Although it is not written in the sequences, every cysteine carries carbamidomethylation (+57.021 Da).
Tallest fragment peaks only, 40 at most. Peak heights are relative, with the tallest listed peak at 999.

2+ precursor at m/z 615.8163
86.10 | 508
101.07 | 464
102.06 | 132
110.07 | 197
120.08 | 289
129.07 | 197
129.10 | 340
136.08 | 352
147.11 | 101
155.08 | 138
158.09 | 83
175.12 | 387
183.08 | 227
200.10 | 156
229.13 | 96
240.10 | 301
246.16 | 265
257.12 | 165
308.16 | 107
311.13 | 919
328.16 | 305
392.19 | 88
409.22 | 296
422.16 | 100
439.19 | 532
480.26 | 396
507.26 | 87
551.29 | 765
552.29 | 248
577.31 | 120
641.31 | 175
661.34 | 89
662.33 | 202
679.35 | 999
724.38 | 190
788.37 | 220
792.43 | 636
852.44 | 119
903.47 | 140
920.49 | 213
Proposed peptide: (-17.03)-QAQQLQAAYAR (confidence 99%)
Mods: cyclisation to pyroglutamate on the N-terminus; Chemical formula: C53H83N17O17; Calculated mass: 1229.6153 Da; Precursor mass error: +2.2 ppm; Matched intensity: 74%; Cleavages seen: 9 of 10; Organism: Mytilus edulis; Measured neutral mass: 1229.618 Da; Order not fixed by the main ion series: Q1-A2
Peak annotations:
* 175.12 = y1
* 246.16 = y2
* 409.22 = y3
* 480.26 = y4
* 551.29 = y5
* 679.35 = y6
* 792.43 = y7
* 920.49 = y8
* 183.08 = b2
* 311.13 = b3
* 439.19 = b4
* 158.09 = y1-17
* 229.13 = y2-17
* 392.19 = y3-17
* 903.47 = y8-17
* 422.16 = b4-17
* 662.33 = b6-18
* 155.08 = a2
* 200.10 = AQ internal
* 257.12 = QQ internal
* 328.16 = AQQ internal
* 86.10 = immonium L/I
* 101.07 = immonium Q
* 136.08 = immonium Y

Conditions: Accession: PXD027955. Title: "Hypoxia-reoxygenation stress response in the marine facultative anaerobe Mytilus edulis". Sample origin: Mytilus edulis. Sample details: material: digestive gland mitochondria; extract: phosphoprotein enrichment; treatment: hypoxia-reoxygenation (10 min anoxia, 15 min reoxygenation). The digest was prepared with trypsin. Which instrument? Q Exactive.